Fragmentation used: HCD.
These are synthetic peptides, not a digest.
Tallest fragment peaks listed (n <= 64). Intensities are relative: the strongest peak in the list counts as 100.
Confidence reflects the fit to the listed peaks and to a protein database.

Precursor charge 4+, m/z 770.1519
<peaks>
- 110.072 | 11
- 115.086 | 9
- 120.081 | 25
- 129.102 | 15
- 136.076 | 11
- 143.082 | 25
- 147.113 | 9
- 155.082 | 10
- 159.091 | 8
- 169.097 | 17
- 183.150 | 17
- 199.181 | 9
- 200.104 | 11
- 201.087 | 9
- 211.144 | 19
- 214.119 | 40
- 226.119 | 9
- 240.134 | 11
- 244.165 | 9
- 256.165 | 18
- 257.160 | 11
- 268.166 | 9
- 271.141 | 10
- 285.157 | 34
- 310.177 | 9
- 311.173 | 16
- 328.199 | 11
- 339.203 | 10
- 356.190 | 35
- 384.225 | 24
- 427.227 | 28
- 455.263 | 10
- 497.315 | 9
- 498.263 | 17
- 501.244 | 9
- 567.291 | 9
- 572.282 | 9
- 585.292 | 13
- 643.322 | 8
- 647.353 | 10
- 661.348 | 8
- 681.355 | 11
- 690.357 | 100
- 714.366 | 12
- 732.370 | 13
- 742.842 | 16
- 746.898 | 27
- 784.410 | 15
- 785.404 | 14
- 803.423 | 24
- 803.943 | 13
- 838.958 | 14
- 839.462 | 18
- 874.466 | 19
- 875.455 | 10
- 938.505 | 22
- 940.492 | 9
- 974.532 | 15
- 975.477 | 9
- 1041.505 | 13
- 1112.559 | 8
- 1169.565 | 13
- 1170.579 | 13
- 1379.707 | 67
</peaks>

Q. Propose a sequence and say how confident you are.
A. AAAAAAASFAAEQAGAAALLPLGAAADHHSLYK
Confidence in the match: 0.99

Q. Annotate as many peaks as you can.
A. 110.072 -> Imm-H | 115.086 -> a2 | 120.081 -> Imm-F | 129.102 -> y1-H2O | 136.076 -> Imm-Y | 143.082 -> b2 | 147.113 -> y1 | 183.150 -> internal-LP-CO | 200.104 -> internal-QA | 201.087 -> internal-AE | 211.144 -> internal-LP | 214.119 -> b3 | 256.165 -> internal-AAL | 257.160 -> a4 | 268.166 -> internal-PLG | 271.141 -> internal-AGAA | 285.157 -> b4 | 310.177 -> y2 | 328.199 -> a5 | 339.203 -> internal-PLGA | 356.190 -> b5 | 427.227 -> b6 | 498.263 -> b7 | 501.244 -> internal-HSLY | 567.291 -> b8-H2O | 585.292 -> b8 | 647.353 -> y5 | 681.355 -> y13-H2O 2+ | 690.357 -> y13 2+ | 714.366 -> b9-H2O | 732.370 -> b9 | 746.898 -> y14 2+ | 784.410 -> y6 | 785.404 -> b10-H2O | 838.958 -> y16 2+ | 839.462 -> y16 2+ iso1 | 874.466 -> y17 2+ | 938.505 -> y19 2+ | 1041.505 -> y9 | 1112.559 -> y10 | 1169.565 -> y11 | 1379.707 -> y13

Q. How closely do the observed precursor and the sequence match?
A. Theory gives m/z 770.1505; the error is then +1.8 ppm.

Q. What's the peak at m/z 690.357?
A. m/z 690.357 is labelled y13 2+, which refers to the last 13 residues (PLGAAADHHSLYK), charge 2+.

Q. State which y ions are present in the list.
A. y1, y2, y5, y6, y9, y10, y11, y13, y14, y16, y17 and y19.

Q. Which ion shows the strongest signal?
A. Peak at m/z 690.357, assigned y13 2+: the last 13 residues (PLGAAADHHSLYK), charge 2+.